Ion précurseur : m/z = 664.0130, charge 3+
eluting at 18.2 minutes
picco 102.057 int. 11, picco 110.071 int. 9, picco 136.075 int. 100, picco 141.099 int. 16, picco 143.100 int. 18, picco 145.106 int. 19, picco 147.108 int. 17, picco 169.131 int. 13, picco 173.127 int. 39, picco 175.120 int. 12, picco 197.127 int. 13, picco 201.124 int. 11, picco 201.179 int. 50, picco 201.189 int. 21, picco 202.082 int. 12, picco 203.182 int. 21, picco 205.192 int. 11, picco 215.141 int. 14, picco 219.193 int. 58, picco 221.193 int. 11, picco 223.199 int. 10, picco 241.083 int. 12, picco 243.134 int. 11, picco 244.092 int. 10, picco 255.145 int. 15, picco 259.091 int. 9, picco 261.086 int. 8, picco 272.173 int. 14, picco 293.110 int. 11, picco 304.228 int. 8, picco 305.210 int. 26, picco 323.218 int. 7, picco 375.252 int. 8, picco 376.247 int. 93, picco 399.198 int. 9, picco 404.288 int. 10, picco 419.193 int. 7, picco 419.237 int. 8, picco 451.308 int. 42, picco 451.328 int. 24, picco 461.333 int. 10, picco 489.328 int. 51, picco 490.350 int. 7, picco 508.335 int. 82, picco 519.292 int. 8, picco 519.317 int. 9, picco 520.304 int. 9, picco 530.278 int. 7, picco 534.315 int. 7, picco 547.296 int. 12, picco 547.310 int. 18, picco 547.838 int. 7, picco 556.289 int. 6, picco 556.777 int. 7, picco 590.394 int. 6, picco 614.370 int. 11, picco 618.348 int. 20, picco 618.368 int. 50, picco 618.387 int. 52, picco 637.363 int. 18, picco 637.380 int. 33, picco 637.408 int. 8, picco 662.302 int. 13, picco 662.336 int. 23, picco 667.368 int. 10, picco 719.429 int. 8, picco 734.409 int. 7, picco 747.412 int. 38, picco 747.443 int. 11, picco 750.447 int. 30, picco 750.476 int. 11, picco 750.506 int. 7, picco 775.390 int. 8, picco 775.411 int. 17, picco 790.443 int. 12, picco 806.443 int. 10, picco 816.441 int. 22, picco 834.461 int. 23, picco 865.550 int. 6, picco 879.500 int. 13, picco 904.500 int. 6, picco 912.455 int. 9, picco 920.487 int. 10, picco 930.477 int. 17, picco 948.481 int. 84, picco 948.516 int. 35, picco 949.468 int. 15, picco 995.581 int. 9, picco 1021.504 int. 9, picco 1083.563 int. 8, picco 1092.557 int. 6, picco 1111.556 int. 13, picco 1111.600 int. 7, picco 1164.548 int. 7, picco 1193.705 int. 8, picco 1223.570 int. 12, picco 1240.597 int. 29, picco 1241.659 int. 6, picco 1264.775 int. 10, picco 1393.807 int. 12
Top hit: [iTRAQ8plex]-ALEESNYELEGK[iTRAQ8plex]
Conf.: firm, 99%
Modifications: an iTRAQ 8-plex tag on the N-terminus and an iTRAQ 8-plex tag on K12
Intensity explained: 41%
Species: Homo sapiens
Order not fixed by the main ion series: none
Peak annotations:
451.308  y1+
508.335  y2+
637.380  y3+
750.476  y4+
879.500  y5+
376.247  b1+
489.328  b2+
618.368  b3+
747.412  b4+
834.461  b5+
948.481  b6+
1111.556  b7+
1240.597  b8+
816.441  b5-H2O+
930.477  b6-H2O+
1223.570  b8-NH3+
461.333  a2+
920.487  a6+
136.075  immonium Y
305.210  cleaved tag

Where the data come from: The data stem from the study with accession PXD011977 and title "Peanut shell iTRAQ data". Sampled organism(s): Arachis hypogaea. Sample details: run type: fraction series; material: shell; extract: high-pH reversed-phase peptide fraction; itraq channels: mixed treatment conditions. Digestion enzyme: trypsin. Mass spectrometer: TripleTOF 5600.